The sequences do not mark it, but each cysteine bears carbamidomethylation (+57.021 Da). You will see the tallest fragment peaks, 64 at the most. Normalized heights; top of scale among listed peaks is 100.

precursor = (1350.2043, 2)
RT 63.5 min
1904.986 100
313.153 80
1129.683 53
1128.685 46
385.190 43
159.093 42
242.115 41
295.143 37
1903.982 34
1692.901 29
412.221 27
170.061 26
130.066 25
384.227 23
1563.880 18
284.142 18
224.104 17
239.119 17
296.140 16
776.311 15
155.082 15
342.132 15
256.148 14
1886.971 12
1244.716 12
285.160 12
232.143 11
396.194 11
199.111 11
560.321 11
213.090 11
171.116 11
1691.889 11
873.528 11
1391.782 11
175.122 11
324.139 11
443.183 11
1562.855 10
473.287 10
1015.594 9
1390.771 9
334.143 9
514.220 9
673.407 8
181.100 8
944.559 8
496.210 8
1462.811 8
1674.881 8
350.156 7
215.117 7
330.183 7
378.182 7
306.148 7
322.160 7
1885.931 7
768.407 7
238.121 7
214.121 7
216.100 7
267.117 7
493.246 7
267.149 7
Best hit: WPTPGSAVPDETAFDLAASLLSGAIGR
Confidence: 0.99
Other contenders: none
Formula: C121H187N31O39
Theoretical neutral mass: 2698.3602 Da
Share of listed intensity explained: 55%
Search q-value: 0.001
Neutral mass: 2698.394 Da
Specificity: one end was not made by the enzyme
Ions assigned: 175.122 is y1; 232.143 is y2; 473.287 is y5; 560.321 is y6; 673.407 is y7; 873.528 is y9; 944.559 is y10; 1015.594 is y11; 1128.685 is y12; 1390.771 is y14; 1562.855 is y16; 1691.889 is y17; 1903.982 is y19; 284.142 is b2; 385.190 is b3; 215.117 is y2-NH3; 1674.881 is y17-NH3; 1886.971 is y19-NH3; 256.148 is a2; 216.100 is int GSA; 224.104 is int PGS-H2O; 242.115 is int PGS; 313.153 is int PGSA; 334.143 is int AFD; 342.132 is int PDE; 412.221 is int PGSAV; 443.183 is int PDET; 514.220 is int PDETA; 159.093 is imm(W); 1129.683 is y12 13C; 1391.782 is y14 13C

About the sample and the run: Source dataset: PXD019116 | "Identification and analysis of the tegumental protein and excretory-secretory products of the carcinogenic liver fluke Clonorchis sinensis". Species in the dataset: Rattus norvegicus and Clonorchis sinensis. Experimental condition: time: adult stage. Enzyme: trypsin. MS instrument: LTQ Orbitrap Elite.